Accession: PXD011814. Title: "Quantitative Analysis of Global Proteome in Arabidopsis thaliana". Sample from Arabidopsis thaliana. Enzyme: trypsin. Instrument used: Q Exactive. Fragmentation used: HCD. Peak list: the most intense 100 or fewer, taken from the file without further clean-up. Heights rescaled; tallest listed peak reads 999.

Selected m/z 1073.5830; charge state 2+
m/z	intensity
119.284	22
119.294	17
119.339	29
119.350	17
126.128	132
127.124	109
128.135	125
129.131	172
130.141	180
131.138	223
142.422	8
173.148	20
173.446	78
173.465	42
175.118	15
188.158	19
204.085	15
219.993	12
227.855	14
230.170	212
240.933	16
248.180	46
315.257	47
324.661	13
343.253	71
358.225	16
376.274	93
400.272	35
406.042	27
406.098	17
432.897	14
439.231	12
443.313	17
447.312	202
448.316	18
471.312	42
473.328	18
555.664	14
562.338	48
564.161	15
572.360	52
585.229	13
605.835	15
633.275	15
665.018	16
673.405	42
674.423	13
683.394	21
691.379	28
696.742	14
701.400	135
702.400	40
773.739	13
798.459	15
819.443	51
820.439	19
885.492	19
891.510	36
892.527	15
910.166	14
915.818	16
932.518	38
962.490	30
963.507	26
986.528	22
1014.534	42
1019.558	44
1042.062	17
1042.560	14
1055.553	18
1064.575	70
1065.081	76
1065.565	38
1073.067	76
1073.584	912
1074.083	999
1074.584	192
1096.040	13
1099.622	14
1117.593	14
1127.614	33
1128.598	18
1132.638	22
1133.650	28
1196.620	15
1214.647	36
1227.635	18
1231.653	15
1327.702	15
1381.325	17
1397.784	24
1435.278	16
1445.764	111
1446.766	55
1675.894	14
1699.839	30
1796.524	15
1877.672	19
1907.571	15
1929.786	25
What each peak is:
376.274: y1
447.312: y2
562.338: y3
691.379: y4
819.443: y5
932.518: y6
1019.558: y7
1132.638: y8
1445.764: y11
343.253: b1
400.272: b2
471.312: b3
572.360: b4
701.400: b5
798.459: b6
885.492: b7
1014.534: b8
1127.614: b9
1214.647: b10
1699.839: b14
683.394: b5-H2O
1196.620: b10-H2O
315.257: a1
443.313: a3
673.405: a5
986.528: a8
1099.622: a9
1064.575: parent-H2O++
1073.584: parent++
230.170: cleaved tag
126.128: tag reporter
127.124: tag reporter
128.135: tag reporter
129.131: tag reporter
130.141: tag reporter
131.138: tag reporter
448.316: y2 13C
702.400: b5 13C
820.439: y5 13C
1065.081: parent-H2O++ 13C
1074.083: parent++ 13C
1074.584: parent++ 13C2
1133.650: y8 13C
1446.766: y11 13C
Plausible peptides:
- (+229.16)-IGATEPSELSIQEN(+0.98)AK(+229.16) | 99%
PTMs: a TMT 6/10/11-plex tag on the N-terminus, deamidation on N14 and a TMT 6/10/11-plex tag on K16; Mass error: -2.6 ppm; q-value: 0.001; Organism: Arabidopsis thaliana; Neutral mass: 2145.151 Da; Residues whose order the peaks leave open: none